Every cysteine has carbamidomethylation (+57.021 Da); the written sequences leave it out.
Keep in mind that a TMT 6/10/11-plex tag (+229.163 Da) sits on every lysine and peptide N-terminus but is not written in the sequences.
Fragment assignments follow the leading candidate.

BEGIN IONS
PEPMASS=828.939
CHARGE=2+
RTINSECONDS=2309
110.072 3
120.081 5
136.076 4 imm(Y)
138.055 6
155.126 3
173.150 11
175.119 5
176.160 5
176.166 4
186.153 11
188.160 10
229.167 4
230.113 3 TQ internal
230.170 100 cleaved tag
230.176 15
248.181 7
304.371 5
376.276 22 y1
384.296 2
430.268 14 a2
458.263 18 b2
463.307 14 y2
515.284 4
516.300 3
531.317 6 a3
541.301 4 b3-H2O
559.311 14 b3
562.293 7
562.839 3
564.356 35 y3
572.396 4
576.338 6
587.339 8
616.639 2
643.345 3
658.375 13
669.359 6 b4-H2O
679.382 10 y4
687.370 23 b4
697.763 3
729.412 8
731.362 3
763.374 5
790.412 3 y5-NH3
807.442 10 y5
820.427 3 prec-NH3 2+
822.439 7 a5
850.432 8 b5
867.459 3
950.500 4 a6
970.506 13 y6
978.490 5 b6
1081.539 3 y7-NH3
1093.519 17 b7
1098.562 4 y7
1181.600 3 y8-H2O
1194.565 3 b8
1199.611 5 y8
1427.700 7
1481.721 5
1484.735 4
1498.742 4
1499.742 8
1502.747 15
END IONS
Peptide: PMTQYQDTSK, confident, 99%
Modified residues: only the fixed ones; Molecular formula: C66[13C]8H119N15[15N]2O23S; Cleavages seen: 8 of 9; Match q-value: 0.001; Precursor neutral mass: 1655.863 Da

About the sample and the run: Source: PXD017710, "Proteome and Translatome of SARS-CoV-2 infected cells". Source organism: Homo sapiens. Experimental condition: run type: fraction series; material: cells; fraction: 4. Protease used: trypsin. Spectra were recorded on Q Exactive HF using HCD fragmentation.